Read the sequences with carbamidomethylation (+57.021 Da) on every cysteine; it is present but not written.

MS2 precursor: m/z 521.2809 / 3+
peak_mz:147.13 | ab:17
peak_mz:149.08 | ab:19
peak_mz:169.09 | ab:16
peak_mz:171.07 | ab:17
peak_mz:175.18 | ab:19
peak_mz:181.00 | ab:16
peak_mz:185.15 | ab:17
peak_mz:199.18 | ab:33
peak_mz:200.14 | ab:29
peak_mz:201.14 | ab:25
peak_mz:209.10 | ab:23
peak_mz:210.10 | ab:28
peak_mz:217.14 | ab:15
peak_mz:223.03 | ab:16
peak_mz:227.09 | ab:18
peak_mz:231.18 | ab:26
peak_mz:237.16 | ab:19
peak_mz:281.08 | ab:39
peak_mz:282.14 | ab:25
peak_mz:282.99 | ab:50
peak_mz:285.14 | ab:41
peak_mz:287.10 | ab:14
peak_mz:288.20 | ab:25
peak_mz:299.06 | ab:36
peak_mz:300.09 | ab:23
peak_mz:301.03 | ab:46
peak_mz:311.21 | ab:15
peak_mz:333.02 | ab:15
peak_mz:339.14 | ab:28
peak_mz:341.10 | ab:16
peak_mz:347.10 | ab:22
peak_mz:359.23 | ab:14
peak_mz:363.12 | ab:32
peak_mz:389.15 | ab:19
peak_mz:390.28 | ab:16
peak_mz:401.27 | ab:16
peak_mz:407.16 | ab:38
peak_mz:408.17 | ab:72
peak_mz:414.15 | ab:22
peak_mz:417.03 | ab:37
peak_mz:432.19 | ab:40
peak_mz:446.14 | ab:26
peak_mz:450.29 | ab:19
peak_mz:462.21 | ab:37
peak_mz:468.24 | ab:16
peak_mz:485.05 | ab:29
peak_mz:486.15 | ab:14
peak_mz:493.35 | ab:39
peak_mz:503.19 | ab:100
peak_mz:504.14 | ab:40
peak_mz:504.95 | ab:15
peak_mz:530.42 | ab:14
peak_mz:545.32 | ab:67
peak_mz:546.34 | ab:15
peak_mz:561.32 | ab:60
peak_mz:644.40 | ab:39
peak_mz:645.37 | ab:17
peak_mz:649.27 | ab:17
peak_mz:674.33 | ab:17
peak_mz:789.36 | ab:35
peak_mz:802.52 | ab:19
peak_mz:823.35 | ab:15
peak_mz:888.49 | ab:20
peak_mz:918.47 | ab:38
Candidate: HFFLVEDLVDSLK
Certainty: very high
PTMs: none; Formula: C74H112N16O21; Theoretical neutral mass: 1560.8188 Da; Error: +1.3 ppm; Bond coverage: 10 of 12; From protein: Reticulon-2 (RTN2, O75298); Protein positions: 448-460; Neutral mass: 1560.821 Da; Stretches of unproven order: H1-F2, S11-L12
Fragment ions: y1 at 147.13, b2 at 285.14, y3 at 347.10, b3-18 at 414.15, b3 at 432.19, y4 at 462.21, b4 at 545.32, b4 isotope at 546.34, y5 at 561.32, b5 at 644.40, b5 isotope at 645.37, y6 at 674.33, y7 at 789.36, b7 at 888.49, y8 at 918.47

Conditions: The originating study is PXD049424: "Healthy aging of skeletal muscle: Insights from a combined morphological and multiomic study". The analysed material came from Homo sapiens. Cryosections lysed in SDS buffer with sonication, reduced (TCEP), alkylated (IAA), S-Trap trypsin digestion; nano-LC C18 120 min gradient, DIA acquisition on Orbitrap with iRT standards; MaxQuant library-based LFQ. The sample: material: skeletal muscle biopsy; clinical group: healthy (no neuromuscular disorder); extract: whole tissue protein lysate, tryptic digest. Protein digestion was performed with trypsin. MS/MS on Orbitrap Fusion Lumos, fragmentation by HCD. Fragment masses are of low resolution, good to about 0.5 m/z.